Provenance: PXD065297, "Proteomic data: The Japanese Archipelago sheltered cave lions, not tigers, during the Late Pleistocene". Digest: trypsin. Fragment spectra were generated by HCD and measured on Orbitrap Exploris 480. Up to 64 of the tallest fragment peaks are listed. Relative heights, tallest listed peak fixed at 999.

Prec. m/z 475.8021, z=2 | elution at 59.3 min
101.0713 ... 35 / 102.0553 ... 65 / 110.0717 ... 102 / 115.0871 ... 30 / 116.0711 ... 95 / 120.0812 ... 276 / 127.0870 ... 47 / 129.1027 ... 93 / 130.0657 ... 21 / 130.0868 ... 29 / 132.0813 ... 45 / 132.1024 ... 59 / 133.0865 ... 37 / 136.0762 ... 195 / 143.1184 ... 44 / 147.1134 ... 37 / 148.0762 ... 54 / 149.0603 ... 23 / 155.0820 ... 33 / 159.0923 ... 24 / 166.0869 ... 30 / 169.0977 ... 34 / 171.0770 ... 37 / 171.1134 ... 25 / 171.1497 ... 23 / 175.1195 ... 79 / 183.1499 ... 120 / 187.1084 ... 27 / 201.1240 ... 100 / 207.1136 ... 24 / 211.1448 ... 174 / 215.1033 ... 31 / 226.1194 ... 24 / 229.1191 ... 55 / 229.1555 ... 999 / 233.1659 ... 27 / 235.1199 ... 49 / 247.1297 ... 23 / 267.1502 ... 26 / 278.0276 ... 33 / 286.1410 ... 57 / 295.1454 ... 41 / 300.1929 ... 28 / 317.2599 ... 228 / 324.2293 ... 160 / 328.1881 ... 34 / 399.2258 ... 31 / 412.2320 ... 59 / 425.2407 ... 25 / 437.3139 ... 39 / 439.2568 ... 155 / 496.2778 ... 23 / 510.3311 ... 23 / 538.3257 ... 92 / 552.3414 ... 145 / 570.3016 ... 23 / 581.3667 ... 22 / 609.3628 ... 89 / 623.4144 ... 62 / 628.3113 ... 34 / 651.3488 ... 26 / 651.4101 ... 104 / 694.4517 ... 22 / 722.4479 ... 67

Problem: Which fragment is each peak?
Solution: 132.10 y1 +L; 229.16 y2 +P; 300.19 y3 +A; 211.14 b2 +LP; 324.23 b3 +I; 437.31 b4 +I; 552.34 b5 +D; 651.41 b6 +V; 722.45 b7 +A; 496.28 y5-H2O; 609.36 y6-H2O; 183.15 a2; 623.41 a6; 694.45 a7; 143.12 internal VA-CO; 169.10 internal AP; 171.11 internal VA; 187.11 internal DV-CO; 201.12 internal ID-CO; 215.10 internal DV; 229.12 internal ID; 286.14 internal DVA; 328.19 internal IDV; 399.23 internal IDVA; 439.26 internal PIID; 538.33 internal PIIDV

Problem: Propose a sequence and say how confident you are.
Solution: LPIIDVAPL
ID confidence: confident, 99%

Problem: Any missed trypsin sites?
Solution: Missed cleavages: none.

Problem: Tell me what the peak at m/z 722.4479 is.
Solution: m/z 722.4479 is b7: the first 7 residues (LPIIDVA), charge 1+.

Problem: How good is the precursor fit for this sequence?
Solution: The calculated m/z comes out at 475.7997, for an error of +5.1 ppm.